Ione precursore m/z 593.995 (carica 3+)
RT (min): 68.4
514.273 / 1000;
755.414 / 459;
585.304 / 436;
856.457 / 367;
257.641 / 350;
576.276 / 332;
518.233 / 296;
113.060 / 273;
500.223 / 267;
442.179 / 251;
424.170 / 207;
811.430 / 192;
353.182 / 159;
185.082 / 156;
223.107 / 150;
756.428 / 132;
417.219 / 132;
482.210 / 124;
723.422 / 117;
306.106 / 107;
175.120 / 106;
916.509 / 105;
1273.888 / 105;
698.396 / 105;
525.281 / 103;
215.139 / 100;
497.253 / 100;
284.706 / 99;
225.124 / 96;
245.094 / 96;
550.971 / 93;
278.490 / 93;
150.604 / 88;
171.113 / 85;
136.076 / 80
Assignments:
| m/z | ion |
|---|---|
| 171.113 | int. GI |
| 175.120 | y1 |
| 215.139 | a2 |
| 225.124 | b2-H2O |
| 257.641 | y5++ |
| 353.182 | b3-H2O |
| 417.219 | y4 |
| 497.253 | y5-NH3 |
| 514.273 | y5 |
| 585.304 | y6 |
| 698.396 | y7 |
| 755.414 | y8 |
| 811.430 | b8 |
| 856.457 | y9 |
ID: ELQGQIAAITGIAPGGQR - highly likely
Matched intensity: 53%
Bond coverage: 8 of 17
Protein's organism: Homo sapiens
Stretches of unproven order: E1-A8, G15-Q17

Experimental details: The sample material stems from Homo sapiens. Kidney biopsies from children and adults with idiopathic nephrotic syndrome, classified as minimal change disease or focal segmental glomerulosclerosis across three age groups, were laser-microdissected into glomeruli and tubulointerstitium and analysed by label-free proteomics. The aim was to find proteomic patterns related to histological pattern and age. Cleaved with trypsin. Mass spectrometer Orbitrap Exploris 480, fragmentation HCD.